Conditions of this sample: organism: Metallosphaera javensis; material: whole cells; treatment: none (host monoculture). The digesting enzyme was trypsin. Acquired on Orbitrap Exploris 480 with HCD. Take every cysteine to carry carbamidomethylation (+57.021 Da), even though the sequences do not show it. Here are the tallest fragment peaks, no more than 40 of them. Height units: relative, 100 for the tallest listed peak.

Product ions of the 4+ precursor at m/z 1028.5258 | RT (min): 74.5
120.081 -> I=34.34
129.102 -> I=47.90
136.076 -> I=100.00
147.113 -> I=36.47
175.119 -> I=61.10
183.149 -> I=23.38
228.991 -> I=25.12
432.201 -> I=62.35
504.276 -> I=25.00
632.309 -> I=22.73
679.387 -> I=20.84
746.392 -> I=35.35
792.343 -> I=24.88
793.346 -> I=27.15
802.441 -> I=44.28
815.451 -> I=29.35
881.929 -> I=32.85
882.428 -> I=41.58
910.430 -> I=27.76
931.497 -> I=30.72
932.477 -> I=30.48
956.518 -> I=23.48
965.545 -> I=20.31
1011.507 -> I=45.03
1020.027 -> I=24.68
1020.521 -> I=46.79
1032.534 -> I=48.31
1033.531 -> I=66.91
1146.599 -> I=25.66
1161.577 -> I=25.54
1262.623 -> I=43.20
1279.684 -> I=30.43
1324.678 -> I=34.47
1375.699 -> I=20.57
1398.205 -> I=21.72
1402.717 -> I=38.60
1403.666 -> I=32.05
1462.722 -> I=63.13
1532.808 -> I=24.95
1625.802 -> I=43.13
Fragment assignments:
y1 +R: 175.119
y4 +TLD: 504.276
y7 +GQI: 802.441
y8 +E: 931.497
y9 +T: 1032.534
b7: 746.392
b9 +PI: 956.518
y26-NH3++: 1462.722
b15-H2O: 1625.802
immonium Y: 136.076
Proposed peptides: {"KGSITQMPILTM[Oxidation]PNDDITHPIPDLTGYITEGQITLDR": 0.60}
Measured neutral mass: 4110.074 Da